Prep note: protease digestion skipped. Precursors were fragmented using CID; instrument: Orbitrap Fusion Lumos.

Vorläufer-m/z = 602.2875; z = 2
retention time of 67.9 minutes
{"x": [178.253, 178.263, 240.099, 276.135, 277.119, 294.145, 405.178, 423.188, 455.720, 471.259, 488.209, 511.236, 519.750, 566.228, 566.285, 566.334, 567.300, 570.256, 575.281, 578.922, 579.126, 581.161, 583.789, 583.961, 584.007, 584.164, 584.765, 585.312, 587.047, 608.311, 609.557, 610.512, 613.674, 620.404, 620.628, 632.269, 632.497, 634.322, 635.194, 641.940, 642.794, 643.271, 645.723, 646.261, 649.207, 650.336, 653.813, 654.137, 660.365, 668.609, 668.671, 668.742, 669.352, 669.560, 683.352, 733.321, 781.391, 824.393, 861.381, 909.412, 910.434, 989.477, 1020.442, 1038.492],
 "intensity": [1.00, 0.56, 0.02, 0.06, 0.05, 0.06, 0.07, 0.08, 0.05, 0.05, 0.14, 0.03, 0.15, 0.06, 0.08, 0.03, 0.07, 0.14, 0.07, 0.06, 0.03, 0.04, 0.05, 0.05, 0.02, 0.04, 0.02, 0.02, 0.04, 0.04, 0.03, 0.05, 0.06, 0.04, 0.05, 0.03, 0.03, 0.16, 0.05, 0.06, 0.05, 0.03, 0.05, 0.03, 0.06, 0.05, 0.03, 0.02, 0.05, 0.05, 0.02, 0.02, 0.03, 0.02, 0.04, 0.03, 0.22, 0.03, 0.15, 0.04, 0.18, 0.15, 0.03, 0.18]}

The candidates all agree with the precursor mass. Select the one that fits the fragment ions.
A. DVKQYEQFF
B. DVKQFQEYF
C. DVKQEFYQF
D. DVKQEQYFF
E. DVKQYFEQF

E, which is DVKQYFEQF. Matched b and y fragment ions: 8 for A, 6 for B, 9 for C, 6 for D and 13 for E.

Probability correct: 99%
Marked peaks:
781.391: b6
910.434: b7
1038.492: b8
634.322: b5
989.477: y7
519.750: b8(2+)
861.381: y6
570.256: y4
423.188: y3
405.178: y3-H2O
294.145: y2
276.135: y2-H2O
277.119: y2-NH3
471.259: b4
455.720: b7(2+)
733.321: y5
511.236: b8-NH3(2+)